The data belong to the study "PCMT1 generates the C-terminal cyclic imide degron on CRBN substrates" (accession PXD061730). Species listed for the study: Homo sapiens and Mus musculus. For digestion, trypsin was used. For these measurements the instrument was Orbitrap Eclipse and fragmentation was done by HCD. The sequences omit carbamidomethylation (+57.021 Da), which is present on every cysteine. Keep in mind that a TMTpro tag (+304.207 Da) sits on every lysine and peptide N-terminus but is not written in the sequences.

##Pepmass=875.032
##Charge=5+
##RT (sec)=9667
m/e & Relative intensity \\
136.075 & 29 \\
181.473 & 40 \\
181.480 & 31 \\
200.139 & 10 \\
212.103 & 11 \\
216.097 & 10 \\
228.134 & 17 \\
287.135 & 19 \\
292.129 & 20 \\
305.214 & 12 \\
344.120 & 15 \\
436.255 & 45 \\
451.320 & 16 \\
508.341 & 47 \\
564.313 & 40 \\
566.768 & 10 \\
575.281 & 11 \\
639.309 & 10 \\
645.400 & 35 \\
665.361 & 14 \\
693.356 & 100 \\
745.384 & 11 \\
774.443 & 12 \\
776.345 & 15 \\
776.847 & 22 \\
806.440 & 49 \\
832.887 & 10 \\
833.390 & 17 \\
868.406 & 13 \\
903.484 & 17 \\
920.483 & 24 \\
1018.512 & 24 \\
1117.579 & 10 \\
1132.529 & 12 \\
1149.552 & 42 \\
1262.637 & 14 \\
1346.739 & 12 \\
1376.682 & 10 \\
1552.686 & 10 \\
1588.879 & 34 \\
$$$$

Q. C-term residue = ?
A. Lysine [K].

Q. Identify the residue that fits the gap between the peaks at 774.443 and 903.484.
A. That is a gap of 129.041, so it matches glutamate (E) (residue mass 129.043).

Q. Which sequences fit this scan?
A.
1. MQELNNDINLQQTVIYQASQALNCCVDEEHGK [almost certain, 99%]

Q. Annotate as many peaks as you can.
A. Y immonium 136.075 | internal LN-CO 200.139 | internal SQ 216.097 | internal LN 228.134 | internal QAS 287.135 | internal YQ 292.129 | intact tag 305.214 | internal NND 344.120 | b1 436.255 | y1 451.320 | y2 508.341 | b2 564.313 | y8^2+ 639.309 | y3 645.400 | a3 665.361 | b3 693.356 | y4 774.443 | y10^2+ 776.345 | y10^2+ M+1 776.847 | b4 806.440 | y11^2+ 832.887 | y11^2+ M+1 833.390 | y12^2+ 868.406 | y5 903.484 | b5 920.483 | y6 1018.512 | y7 1117.579 | b7-NH3 1132.529 | b7 1149.552 | b8 1262.637 | b9 1376.682

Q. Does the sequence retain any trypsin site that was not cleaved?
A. No missed sites.

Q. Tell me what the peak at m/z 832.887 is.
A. Peak at m/z 832.887, assigned y11^2+: the last 11 residues (LNCCVDEEHGK), charge 2+.

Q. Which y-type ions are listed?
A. y1, y2, y3, y4, y5, y6, y7, y8, y10, y11 and y12.

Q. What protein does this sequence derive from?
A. Anillin (Anln, Q8K298, Mus musculus), residues 715 to 746.